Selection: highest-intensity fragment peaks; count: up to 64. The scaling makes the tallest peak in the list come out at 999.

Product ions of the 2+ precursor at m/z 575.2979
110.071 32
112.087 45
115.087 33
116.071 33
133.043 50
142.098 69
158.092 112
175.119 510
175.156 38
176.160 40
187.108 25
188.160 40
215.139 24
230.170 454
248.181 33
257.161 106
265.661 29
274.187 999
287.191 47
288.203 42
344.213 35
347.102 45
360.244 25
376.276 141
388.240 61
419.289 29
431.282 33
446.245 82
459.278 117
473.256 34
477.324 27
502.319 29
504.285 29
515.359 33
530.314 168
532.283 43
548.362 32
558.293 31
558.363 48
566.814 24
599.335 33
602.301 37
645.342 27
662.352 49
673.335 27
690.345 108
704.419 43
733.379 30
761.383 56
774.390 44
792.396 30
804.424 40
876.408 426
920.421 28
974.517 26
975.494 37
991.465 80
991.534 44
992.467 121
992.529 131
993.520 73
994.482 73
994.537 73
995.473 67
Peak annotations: y1 (175.119) | y2 (274.187) | b1 (287.191) | b2 (388.240) | b3 (459.278) | b4 (530.314) | b5 (690.345) | b6 (761.383) | b7 (876.408) | y1-NH3 (158.092) | y2-NH3 (257.161) | a2 (360.244) | a3 (431.282) | a4 (502.319) | a5 (662.352) | C[Carbamidomethyl]AD internal (347.102) | imm(R-NH3) (112.087) | imm(C(cam)) (133.043) | intact tag (230.170)
Putative IDs:
1. [TMT6plex]-GTAAC[Carbamidomethyl]ADVR (high)
Mods: a TMT 6/10/11-plex tag on the N-terminus and carbamidomethylation on C5
Mass error: +0.1 ppm
Share of listed intensity explained: 62%
Cleavages seen: 8 of 8
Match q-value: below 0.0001
Neutral mass: 1148.581 Da

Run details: The sample was taken from Homo sapiens. The study asks how N-glycosylation and ER quality control factors limit plasma membrane trafficking of PMP22 and its Charcot-Marie-Tooth disease variants. Myc-tagged wild type, glycosylation-deficient N41Q and unstable L16P PMP22 were expressed in HEK293 cells and co-immunoprecipitated with anti-myc beads; interacting proteins were quantified by TMT 6-plex against mock (untagged) controls. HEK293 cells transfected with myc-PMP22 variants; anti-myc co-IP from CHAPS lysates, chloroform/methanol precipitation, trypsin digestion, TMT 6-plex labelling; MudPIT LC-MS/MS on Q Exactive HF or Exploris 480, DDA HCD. Sample conditions: strain: HEK293; material: cell lysate; treatment: anti-myc co-immunoprecipitation (PMP22 bait); extract: anti-myc immunoprecipitate; method: TMT 6-plex, MudPIT LC-MS/MS. enzyme=trypsin. Fragmentation by HCD.